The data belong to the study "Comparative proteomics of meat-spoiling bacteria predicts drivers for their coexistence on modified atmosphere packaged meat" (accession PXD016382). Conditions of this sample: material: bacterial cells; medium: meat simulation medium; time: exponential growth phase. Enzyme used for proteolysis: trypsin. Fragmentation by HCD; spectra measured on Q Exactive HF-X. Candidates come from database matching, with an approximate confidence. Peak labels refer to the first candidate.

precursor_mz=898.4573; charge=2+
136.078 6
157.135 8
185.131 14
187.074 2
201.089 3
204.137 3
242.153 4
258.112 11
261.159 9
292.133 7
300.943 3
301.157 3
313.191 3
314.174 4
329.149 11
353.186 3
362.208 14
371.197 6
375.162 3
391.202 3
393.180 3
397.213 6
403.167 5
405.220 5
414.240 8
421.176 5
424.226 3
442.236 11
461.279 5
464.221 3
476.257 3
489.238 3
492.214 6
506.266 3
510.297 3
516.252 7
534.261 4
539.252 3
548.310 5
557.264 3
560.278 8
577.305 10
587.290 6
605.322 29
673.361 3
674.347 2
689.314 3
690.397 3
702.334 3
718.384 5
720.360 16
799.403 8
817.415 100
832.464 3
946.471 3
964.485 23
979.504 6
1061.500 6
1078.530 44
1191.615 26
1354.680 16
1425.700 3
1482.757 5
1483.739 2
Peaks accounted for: 204.14 = y2 +GK; 261.16 = y3 +G; 362.21 = y4 +T; 461.28 = y5 +V; 548.31 = y6 +S; 720.36 = y8 +N[+0.9840]G; 817.42 = y9 +P; 964.49 = y10 +F; 1078.53 = y11 +N; 1191.62 = y12 +I; 1354.68 = y13 +Y; 185.13 = b2 +LA; 314.17 = b3 +E; 371.20 = b4 +G; 442.24 = b5 +A; 718.38 = b7 +YI; 979.50 = b9 +NF; 799.40 = y9-18; 946.47 = y10-18; 1061.50 = y11-17; 353.19 = b4-18; 424.23 = b5-18; 587.29 = b6-18; 157.14 = a2; 414.24 = a5; 187.07 = EG internal; 201.09 = AE internal; 258.11 = AEG internal; 292.13 = GAY internal; 329.15 = AEGA internal; 391.20 = YIN internal; 405.22 = GAYI internal; 421.18 = EGAY internal; 557.26 = PN[+0.9840]GSVT internal; 136.08 = immonium Y
Candidate: LAEGAYINFPN[+0.9840]GSVTGGK
P(correct): 0.99
Mods: deamidation on N11 | Formula: C80H122N20O27 | Theoretical neutral mass: 1794.8788 Da | Mass error: +11.8 ppm | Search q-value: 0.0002 | Residues the ladder does not order: L1-A2, N11-G12, G17-K18